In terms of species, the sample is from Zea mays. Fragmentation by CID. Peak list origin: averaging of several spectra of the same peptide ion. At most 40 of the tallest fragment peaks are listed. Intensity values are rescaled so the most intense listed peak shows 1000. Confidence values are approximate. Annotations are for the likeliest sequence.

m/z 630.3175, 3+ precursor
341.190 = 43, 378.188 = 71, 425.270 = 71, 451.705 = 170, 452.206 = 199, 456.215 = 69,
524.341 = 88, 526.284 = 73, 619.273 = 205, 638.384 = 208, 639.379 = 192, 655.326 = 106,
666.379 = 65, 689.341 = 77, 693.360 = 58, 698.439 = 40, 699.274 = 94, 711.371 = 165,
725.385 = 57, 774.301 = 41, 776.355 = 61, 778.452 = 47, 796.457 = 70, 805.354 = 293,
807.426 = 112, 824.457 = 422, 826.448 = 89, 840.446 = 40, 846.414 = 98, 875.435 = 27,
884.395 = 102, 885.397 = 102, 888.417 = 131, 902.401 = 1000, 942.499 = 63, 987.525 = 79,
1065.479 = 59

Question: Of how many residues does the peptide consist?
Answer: It has 15 residues.

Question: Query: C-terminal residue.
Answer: The residue is lysine (K).

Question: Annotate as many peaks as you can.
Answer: 341.190 is y3 +HGK; 456.215 is y4 +D; 619.273 is y5 +Y; 805.354 is y6 +W; 902.401 is y7 +P; 451.705 is y7++; 1065.479 is y8 +Y; 888.417 is y14++; 425.270 is b4; 524.341 is b5 +V; 638.384 is b6 +N; 824.457 is b7 +W; 987.525 is b8 +Y; 884.395 is y7-H2O; 885.397 is y7-NH3; 807.426 is b7-NH3; 796.457 is a7; 699.274 is PWYDH internal; 711.371 is PTLVNW internal

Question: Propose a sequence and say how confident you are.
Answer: {"LPTLVNWYPWYDHGK": "99%"}

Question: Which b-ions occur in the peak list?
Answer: b4, b5, b6, b7 and b8.

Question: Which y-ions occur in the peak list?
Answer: y3, y4, y5, y6, y7, y8 and y14.

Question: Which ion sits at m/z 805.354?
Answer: Ion y6 is the peak at m/z 805.354: the last 6 residues (WYDHGK), charge 1+.